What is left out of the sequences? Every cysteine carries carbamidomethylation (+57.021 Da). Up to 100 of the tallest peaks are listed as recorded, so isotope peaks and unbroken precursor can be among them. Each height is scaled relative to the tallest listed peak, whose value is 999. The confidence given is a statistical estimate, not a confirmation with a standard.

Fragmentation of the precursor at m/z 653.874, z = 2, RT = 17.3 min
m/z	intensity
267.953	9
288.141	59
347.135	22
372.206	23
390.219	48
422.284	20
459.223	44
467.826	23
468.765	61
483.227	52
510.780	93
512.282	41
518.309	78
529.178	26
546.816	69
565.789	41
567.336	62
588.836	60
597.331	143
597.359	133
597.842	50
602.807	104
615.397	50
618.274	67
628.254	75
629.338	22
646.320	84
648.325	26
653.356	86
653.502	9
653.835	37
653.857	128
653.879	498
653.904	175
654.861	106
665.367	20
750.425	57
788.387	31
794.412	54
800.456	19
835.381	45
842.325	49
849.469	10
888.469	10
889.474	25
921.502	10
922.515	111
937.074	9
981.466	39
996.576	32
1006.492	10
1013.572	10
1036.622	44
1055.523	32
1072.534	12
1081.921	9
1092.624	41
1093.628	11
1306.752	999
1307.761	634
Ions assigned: y3 at 422.28; y8(2+) at 518.31; y9(2+) at 546.82; y10-NH3(2+) at 588.84; y10(2+) at 597.33; precursor(2+) at 653.88; y5 at 665.37; y6 at 794.41; y7 at 922.52; b9 at 1013.57; y9 at 1092.62; y9 M+1 at 1093.63; precursor at 1306.75; precursor M+1 at 1307.76
Candidates, best first:
  LTGIKENEKFK (0.99)
Modifications: none
Cleavages seen: 8 of 10
Observed mass: 1305.733 Da
Stretches of unproven order: N7-E8, F10-K11

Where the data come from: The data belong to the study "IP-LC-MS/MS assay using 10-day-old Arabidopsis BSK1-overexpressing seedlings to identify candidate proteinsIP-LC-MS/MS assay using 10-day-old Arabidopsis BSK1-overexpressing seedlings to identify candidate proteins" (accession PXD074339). Material from Arabidopsis thaliana was analysed. Experimental condition: material: seedlings; time: 10 days; extract: anti-GFP immunoprecipitation. Enzyme: trypsin. Which instrument and fragmentation? timsTOF Pro and CID.